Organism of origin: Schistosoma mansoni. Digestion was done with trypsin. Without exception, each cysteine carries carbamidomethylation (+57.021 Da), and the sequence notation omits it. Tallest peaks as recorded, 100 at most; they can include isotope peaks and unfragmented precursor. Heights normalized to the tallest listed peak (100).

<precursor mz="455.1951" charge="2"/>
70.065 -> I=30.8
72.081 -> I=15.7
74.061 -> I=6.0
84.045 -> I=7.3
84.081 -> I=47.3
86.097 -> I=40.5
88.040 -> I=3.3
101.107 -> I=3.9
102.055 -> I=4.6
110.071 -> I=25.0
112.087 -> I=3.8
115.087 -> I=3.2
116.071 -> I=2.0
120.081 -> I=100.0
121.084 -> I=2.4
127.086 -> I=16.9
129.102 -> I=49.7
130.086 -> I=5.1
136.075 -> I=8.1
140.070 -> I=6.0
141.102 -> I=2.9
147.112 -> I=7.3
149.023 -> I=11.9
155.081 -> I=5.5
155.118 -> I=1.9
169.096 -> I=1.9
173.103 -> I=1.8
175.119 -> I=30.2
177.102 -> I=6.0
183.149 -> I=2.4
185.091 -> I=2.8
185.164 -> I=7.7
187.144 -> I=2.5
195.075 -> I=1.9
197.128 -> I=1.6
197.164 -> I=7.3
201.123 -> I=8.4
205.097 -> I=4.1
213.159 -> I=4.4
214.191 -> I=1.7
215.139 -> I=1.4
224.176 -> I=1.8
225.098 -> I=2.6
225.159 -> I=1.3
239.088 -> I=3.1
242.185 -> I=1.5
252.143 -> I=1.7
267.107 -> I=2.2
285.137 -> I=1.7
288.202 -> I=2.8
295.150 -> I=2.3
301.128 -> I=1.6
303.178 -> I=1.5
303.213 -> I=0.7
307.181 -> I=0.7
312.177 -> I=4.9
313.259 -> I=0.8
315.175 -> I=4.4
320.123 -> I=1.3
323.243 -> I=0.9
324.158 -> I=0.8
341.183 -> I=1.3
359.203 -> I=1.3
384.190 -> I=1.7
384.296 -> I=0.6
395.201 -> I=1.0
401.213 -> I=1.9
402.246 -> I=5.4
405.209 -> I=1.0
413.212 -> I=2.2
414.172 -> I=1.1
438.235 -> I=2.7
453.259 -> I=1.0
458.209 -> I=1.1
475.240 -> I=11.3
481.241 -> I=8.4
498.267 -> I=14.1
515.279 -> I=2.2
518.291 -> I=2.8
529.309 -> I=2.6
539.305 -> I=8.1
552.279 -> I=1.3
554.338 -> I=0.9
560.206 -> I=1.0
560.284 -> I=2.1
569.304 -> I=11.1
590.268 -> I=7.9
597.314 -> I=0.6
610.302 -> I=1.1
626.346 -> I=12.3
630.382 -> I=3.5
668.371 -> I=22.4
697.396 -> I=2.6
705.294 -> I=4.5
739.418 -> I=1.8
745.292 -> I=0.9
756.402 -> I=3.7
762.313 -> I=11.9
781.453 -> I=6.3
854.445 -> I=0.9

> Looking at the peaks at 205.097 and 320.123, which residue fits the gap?
Subtraction gives 115.026, which matches the residue mass of aspartate (D) (115.027).

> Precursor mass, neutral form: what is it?
908.376 Da, where the mass equals 2 times (m/z − 1.00728).

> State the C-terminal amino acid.
Arginine (R)

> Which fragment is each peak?
ion	m/z
y1	175.12
y2	312.18
y3	475.24
y4	590.27
y5	705.29
y6	762.31
b2	205.10
b3	320.12
y2-17	295.15
y6-17	745.29
a2	177.10
immonium D	88.04
immonium H	110.07
immonium R-17	112.09
immonium F	120.08
immonium Y	136.08
immonium F+i	121.08

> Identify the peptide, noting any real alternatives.
FGDDYHR, probability 0.99

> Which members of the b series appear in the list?
b2 and b3.